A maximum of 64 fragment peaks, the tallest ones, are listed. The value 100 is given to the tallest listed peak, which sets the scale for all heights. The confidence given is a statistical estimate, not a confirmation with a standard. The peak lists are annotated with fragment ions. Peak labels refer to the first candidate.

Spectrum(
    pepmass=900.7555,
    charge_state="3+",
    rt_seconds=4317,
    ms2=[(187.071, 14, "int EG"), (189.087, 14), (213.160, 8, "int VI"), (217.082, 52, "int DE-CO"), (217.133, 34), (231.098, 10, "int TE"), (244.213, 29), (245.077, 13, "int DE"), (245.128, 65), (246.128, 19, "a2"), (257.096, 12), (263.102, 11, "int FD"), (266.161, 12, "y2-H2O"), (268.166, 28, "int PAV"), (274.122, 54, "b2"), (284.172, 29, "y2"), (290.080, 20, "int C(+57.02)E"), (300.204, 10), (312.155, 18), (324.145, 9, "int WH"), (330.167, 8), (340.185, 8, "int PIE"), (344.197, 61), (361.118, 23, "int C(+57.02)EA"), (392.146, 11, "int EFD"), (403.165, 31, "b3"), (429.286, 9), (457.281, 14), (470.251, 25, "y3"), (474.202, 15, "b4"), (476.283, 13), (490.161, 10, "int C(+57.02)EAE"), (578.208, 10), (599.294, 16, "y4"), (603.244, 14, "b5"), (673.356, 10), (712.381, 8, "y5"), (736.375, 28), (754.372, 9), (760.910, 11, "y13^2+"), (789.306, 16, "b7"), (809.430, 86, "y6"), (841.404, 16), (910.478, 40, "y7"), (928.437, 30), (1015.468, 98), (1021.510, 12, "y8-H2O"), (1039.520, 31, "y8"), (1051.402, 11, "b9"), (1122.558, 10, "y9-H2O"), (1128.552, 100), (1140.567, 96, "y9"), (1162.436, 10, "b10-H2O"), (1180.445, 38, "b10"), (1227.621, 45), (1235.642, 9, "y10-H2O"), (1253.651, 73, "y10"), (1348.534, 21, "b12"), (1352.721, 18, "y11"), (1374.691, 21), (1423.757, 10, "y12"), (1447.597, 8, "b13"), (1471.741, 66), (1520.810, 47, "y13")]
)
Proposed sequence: LC(+57.02)EAEGEFDEPAVITETPIEWHK
Assignment confidence: 0.99
Elemental formula: C120H178N28O41S | Calculated monoisotopic mass: 2699.2425 Da | Precursor error: +0.8 ppm | Share of listed intensity explained: 58% | Source protein: Nucleosome assembly protein, putative (EHI_139460, C4M6X1) | Taxon: Entamoeba histolytica | Stretches of unproven order: L1-C2, G6-E7, F8-D9, H22-K23

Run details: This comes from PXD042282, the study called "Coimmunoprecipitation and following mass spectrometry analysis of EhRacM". Source species: Entamoeba histolytica HM-1:IMSS. Conditions of this sample: strain: HM-1:IMSS; material: trophozoites; genotype: empty vector (pEhEx-HA mock); treatment: DSP crosslinking; medium: BIS medium; extract: anti-HA co-immunoprecipitation eluate. Enzymatic digestion was performed using trypsin. The data come from Orbitrap Fusion Lumos.